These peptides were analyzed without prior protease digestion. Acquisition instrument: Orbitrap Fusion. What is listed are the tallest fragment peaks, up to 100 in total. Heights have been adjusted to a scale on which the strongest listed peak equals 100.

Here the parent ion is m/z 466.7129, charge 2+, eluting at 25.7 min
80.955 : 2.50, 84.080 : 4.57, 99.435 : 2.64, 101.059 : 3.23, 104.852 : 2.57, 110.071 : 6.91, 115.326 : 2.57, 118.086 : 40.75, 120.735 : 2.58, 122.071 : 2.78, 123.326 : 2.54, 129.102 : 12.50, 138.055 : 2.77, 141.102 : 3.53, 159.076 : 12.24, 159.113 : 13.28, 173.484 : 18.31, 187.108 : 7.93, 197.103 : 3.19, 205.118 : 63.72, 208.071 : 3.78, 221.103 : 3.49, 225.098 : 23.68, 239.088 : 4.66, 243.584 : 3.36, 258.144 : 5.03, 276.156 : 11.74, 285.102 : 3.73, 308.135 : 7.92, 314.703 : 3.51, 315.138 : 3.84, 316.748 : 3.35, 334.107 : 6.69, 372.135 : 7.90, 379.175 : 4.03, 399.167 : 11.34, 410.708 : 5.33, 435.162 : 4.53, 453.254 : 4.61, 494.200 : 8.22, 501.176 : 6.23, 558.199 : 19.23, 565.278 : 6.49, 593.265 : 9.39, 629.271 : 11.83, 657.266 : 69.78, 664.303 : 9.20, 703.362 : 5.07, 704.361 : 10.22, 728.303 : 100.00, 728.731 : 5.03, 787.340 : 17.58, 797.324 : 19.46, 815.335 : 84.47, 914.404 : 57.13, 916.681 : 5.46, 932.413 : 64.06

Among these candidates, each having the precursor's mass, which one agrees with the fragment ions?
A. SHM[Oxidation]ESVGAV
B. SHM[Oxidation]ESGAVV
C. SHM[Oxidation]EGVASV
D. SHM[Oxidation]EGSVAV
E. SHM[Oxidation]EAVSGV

C
Match counts for b and y ions: 5 for A, 5 for B, 10 for C, 6 for D and 5 for E.

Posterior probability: 99%
Fragment assignments: 110.071 = immonium H; 118.086 = y1+; 159.076 = internal-AS; 187.108 = y2-H2O+; 197.103 = a2+; 205.118 = y2+; 225.098 = b2+; 258.144 = y3-H2O+; 276.156 = y3+; 285.102 = internal-HM[Oxidation]; 308.135 = b3-CH4SO+; 334.107 = internal-M[Oxidation]EG; 372.135 = b3+; 399.167 = b8-H2O++; 494.200 = b5-CH4SO+; 501.176 = b4+; 558.199 = b5+; 593.265 = b6-CH4SO+; 629.271 = a6+; 657.266 = b6+; 664.303 = b7-CH4SO+; 728.303 = b7+; 787.340 = a8+; 797.324 = b8-H2O+; 815.335 = b8+; 932.413 = precursor+